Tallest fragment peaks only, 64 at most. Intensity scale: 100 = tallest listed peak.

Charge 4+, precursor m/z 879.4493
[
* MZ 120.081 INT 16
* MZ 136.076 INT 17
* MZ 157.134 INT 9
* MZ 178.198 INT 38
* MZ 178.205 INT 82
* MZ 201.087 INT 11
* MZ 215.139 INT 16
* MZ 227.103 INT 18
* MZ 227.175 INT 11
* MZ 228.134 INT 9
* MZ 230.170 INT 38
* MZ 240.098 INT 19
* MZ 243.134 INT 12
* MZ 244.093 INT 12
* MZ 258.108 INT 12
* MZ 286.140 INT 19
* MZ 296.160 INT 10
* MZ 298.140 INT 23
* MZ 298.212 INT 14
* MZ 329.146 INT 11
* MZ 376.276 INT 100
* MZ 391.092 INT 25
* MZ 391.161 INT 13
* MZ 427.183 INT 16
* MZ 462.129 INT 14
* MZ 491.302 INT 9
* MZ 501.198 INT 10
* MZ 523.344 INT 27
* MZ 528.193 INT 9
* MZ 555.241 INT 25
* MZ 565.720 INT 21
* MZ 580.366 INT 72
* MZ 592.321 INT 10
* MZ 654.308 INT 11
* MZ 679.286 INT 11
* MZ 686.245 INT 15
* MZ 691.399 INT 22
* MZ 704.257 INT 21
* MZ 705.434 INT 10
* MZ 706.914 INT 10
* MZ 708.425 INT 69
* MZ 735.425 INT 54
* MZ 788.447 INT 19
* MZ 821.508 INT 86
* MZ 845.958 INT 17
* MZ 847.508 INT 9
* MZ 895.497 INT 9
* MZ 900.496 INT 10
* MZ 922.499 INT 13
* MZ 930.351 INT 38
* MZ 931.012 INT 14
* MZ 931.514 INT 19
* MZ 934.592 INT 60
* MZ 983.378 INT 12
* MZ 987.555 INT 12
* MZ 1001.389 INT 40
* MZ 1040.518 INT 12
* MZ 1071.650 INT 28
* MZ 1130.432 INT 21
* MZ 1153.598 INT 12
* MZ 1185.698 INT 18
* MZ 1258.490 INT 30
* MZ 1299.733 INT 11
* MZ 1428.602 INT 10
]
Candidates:
1. ELAC(cam)DDPEAEQVALLAVDYLNNHLLQGFK(tmt)	confident
Matched intensity: 77% | Bond coverage: 22 of 28 | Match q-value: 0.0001 | From protein: Alpha-2-HS-glycoprotein (Ahsg, P29699) | Organism: Mus musculus | Observed mass: 3513.768 Da
Annotated peaks: {"120.081": "imm(F)", "136.076": "imm(Y)", "201.087": "int. EA", "215.139": "a2", "227.103": "int. PE", "227.175": "int. LL", "228.134": "int. QV", "230.170": "tag ion", "240.098": "int. EQ-H2O", "243.134": "b2", "258.108": "int. EQ", "286.140": "int. AVD", "296.160": "b3-H2O", "298.140": "int. PEA", "298.212": "int. ALL", "329.146": "int. AEQ", "376.276": "y1", "391.092": "int. C(cam)DD", "427.183": "int. PEAE", "462.129": "int. AC(cam)DD", "523.344": "y2", "555.241": "int. PEAEQ", "580.366": "y3", "654.308": "int. PEAEQV", "686.245": "b6-H2O", "691.399": "y4-NH3", "704.257": "b6", "706.914": "y10 2+", "708.425": "y4", "788.447": "y11 2+", "821.508": "y5", "845.958": "y12 2+", "895.497": "y13 2+", "922.499": "y14-NH3 2+", "930.351": "b8", "931.012": "y14 2+", "931.514": "y14 2+ isotope", "934.592": "y6", "983.378": "b9-H2O", "987.555": "y15 2+", "1001.389": "b9", "1071.650": "y7", "1130.432": "b10", "1185.698": "y8", "1258.490": "b11", "1299.733": "y9", "1428.602": "b13"}

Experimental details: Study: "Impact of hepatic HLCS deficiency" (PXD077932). The origin of the sample is Mus musculus. Conditions of this sample: run type: fraction series; material: liver; genotype: Hlcs floxed; time: 24 h fasted; tmt mix: eGFP-injected control and iCre-injected Hlcs liver knockout; fraction: 5. Proteins were subjected to digestion with trypsin. MS/MS on Orbitrap Fusion Lumos, fragmentation by HCD.